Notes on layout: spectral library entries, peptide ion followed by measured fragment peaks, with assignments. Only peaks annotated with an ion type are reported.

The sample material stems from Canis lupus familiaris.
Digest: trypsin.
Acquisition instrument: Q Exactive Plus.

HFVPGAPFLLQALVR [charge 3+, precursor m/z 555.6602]
(101.07, 86) imm(Q)
(110.07, 481) imm(H)
(120.08, 1000) imm(F)
(158.09, 122) y1-NH3
(175.12, 489) y1
(274.19, 102) y2
(285.13, 319) b2
(305.16, 94) b6²⁺
(313.19, 157) int. LQA
(366.19, 225) b3-H2O
(384.20, 190) b3
(387.27, 90) y3
(458.31, 263) y4
(586.37, 325) y5
(609.31, 485) b6
(699.45, 318) y6
(812.53, 227) y7
(853.43, 161) b8
(959.60, 86) y8
ID confidence: 99%

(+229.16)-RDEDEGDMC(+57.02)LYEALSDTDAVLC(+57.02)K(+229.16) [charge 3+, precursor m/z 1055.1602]
(133.04, 173) imm(C(cam))
(136.08, 799) imm(Y)
(230.17, 805) whole tag
(265.12, 154) int. YE-CO
(293.11, 169) int. YE
(373.19, 231) b4²⁺
(376.28, 843) y1
(523.73, 772) b7²⁺
(536.31, 902) y2
(589.26, 130) b8²⁺
(649.39, 1000) y3
(669.27, 829) b9²⁺
(725.81, 650) b10²⁺
(745.36, 198) b4
(748.45, 421) y4
(807.34, 492) b11²⁺
(819.50, 308) y5
(871.86, 877) b12²⁺
(907.38, 678) b13²⁺
(934.51, 263) y6
(963.93, 126) b14²⁺
(1035.58, 403) y7
(1046.45, 298) b7
(1064.97, 317) b16²⁺
(1150.59, 318) y8
(1172.98, 315) b18²⁺
(1237.63, 565) y9
(1350.69, 143) y10
(1421.74, 126) y11
(1450.60, 132) b10
ID confidence: 99%

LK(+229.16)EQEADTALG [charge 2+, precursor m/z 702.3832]
(101.07, 205) imm(Q)
(102.06, 278) imm(E)
(189.12, 215) y2
(230.17, 1000) whole tag
(270.11, 319) int. ADT-H2O
(288.12, 207) int. ADT
(429.25, 129) b5²⁺
(464.77, 102) b6²⁺
(471.35, 404) b2
(522.28, 69) b7²⁺
(563.80, 132) b8-H2O²⁺
(572.40, 63) a3
(572.81, 117) b8²⁺
(599.32, 87) b9-H2O²⁺
(600.39, 235) b3
(615.37, 127) int. K(+229.16)EQ
(728.45, 236) b4
(744.41, 85) int. K(+229.16)EQE
(829.50, 89) a5
(857.49, 245) b5
(928.53, 136) b6
(1043.56, 209) b7
(1144.61, 79) b8
(1215.65, 124) b9
ID confidence: 99%

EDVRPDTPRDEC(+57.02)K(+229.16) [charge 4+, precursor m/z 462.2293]
(102.06, 211) a1
(112.09, 273) imm(R-NH3)
(133.04, 168) imm(C(cam))
(217.08, 53) a2
(227.07, 119) b2-H2O
(230.17, 493) whole tag
(241.62, 86) b4-H2O²⁺
(369.19, 255) int. RPD
(376.28, 610) y1
(460.23, 63) y5-NH3²⁺
(468.26, 215) int. DVRP
(468.74, 57) y5²⁺
(470.24, 129) int. RPDT
(482.24, 447) b4-H2O
(501.59, 329) y10³⁺
(508.76, 106) y6-NH3²⁺
(517.27, 1000) y6²⁺
(534.61, 336) y11³⁺
(536.31, 164) y2
(567.79, 287) y7²⁺
(572.96, 134) y12³⁺
(582.28, 57) b10-H2O²⁺
(625.31, 172) y8²⁺
(646.80, 76) b11-H2O²⁺
(664.82, 73) y9-H2O²⁺
(665.34, 115) y3
(673.83, 315) y9²⁺
(694.31, 340) b6-H2O
(780.37, 120) y4
ID confidence: 99%